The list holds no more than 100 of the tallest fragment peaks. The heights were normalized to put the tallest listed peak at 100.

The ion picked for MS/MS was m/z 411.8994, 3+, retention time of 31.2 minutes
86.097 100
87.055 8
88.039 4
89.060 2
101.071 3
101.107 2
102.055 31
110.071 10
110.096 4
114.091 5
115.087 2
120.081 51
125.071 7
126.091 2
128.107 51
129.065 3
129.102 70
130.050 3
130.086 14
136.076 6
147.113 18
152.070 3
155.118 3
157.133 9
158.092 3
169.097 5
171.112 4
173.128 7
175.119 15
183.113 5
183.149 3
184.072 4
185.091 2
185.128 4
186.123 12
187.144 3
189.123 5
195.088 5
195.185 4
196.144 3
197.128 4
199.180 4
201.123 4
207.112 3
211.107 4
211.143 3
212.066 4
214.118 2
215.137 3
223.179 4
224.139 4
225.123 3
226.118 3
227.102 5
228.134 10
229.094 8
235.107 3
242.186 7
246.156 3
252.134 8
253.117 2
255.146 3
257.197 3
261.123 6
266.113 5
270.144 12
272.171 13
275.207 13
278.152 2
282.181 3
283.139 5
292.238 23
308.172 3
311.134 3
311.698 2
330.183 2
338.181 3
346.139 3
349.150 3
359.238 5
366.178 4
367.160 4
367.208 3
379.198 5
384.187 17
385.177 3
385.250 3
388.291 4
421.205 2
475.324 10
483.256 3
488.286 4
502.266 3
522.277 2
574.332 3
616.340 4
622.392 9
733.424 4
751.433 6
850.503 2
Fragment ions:
| m/z | ion |
|---|---|
| 147.113 | y1+ +K |
| 275.207 | y2+ +K |
| 388.291 | y3+ +L |
| 475.324 | y4+ +S |
| 622.392 | y5+ +F |
| 311.698 | y5++ |
| 751.433 | y6+ +E |
| 850.503 | y7+ +V |
| 270.144 | b2+ +(ac)-LN |
| 384.187 | b3+ +N |
| 483.256 | b4+ +V |
| 129.102 | y1-H2O+ |
| 130.086 | y1-NH3+ |
| 257.197 | y2-H2O+ |
| 733.424 | y6-H2O+ |
| 252.134 | b2-H2O+ |
| 253.117 | b2-NH3+ |
| 366.178 | b3-H2O+ |
| 367.160 | b3-NH3+ |
| 128.107 | a1+ |
| 173.128 | internal SL-CO |
| 183.113 | internal SL-H2O |
| 186.123 | internal NV-CO |
| 201.123 | internal SL |
| 207.112 | internal FS-CO |
| 214.118 | internal NV |
| 229.094 | internal NN |
| 235.107 | internal FS |
| 242.186 | internal LK |
| 86.097 | imm(L/I) |
| 87.055 | imm(N) |
| 101.107 | imm(K) |
| 102.055 | imm(E) |
| 120.081 | imm(F) |
Peptide: (ac)-LNNVEFSLKK, 65%
Precursor neutral mass: 1232.676 Da

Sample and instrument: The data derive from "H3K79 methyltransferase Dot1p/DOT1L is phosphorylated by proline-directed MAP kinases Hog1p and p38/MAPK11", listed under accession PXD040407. The sample was taken from Saccharomyces cerevisiae. Recorded for this sample: material: purified Dot1p protein (gel band). Protease used: trypsin. Analysis was carried out on Q Exactive HF.